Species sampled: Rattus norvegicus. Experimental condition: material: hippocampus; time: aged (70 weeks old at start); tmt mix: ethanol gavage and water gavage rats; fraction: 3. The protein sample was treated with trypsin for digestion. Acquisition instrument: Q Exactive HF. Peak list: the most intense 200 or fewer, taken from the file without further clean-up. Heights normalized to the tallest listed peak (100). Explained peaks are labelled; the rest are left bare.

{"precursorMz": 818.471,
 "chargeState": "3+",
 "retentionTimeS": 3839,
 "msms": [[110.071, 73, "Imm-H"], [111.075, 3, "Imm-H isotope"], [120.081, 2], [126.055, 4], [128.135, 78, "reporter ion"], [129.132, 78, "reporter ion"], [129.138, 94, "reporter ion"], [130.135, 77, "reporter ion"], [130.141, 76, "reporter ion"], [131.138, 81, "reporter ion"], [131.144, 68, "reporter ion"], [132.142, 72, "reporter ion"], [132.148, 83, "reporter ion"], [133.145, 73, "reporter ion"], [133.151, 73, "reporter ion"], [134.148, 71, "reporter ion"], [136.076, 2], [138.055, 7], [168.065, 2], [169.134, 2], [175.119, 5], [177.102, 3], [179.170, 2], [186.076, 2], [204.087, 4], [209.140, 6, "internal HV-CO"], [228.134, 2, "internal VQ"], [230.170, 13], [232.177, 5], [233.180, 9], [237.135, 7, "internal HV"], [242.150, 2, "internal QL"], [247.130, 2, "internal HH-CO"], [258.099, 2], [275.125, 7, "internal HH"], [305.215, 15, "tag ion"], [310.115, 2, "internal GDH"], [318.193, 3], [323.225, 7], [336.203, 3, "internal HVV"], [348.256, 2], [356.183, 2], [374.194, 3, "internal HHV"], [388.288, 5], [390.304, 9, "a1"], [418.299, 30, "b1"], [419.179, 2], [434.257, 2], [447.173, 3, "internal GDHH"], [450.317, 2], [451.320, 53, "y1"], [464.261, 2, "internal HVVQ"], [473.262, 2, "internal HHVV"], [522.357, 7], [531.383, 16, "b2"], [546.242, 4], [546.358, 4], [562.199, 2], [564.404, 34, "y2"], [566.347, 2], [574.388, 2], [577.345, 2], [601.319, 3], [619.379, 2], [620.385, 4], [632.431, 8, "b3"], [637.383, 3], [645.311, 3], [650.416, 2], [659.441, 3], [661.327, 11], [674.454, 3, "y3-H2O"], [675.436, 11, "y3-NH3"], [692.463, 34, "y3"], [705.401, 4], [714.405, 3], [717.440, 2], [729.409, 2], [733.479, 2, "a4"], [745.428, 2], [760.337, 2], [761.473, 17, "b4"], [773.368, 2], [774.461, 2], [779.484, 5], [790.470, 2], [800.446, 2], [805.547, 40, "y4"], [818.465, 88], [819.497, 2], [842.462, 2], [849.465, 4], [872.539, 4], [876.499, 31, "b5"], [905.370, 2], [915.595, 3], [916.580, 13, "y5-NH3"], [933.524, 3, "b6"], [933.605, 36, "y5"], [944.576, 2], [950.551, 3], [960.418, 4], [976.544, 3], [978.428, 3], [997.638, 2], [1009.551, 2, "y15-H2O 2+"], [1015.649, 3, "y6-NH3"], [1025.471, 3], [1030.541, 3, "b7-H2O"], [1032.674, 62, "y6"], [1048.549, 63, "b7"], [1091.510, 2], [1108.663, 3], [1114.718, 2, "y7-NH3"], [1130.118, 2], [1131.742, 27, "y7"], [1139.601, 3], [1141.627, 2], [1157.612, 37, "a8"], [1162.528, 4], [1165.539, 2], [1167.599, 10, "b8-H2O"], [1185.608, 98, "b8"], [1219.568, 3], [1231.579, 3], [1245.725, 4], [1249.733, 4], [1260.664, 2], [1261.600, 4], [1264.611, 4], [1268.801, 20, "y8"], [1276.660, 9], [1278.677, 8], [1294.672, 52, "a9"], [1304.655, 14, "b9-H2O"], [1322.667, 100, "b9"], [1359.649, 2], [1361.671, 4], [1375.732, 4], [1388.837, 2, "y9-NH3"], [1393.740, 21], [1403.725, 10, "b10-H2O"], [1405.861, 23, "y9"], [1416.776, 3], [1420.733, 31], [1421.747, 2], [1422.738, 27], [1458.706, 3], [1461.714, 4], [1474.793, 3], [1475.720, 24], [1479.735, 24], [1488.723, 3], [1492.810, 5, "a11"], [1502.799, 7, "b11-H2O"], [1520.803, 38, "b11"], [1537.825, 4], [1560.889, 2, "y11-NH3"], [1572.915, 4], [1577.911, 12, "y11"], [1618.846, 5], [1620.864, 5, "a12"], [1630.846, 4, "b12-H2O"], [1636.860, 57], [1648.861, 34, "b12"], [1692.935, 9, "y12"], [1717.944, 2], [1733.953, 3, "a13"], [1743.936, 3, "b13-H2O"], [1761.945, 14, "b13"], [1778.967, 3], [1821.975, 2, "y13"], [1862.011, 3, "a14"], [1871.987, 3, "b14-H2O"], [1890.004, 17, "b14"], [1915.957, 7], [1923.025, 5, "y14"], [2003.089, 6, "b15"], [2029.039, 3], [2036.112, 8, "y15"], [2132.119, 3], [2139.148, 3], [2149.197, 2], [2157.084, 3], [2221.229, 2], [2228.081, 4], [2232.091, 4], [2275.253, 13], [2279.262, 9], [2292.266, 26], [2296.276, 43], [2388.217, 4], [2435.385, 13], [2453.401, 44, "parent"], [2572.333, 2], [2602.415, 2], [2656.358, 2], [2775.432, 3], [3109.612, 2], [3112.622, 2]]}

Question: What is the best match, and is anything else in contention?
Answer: [TMTpro]-IITEN[Deamidated]GDHHVVQLQLK[TMTpro] (very high, 99%)

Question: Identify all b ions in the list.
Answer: b1, b2, b3, b4, b5, b6, b7, b8, b9, b11, b12, b13, b14 and b15.

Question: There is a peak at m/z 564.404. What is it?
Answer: The ion y2 gives the peak at m/z 564.404; it corresponds to the last 2 residues (LK), charge 1+.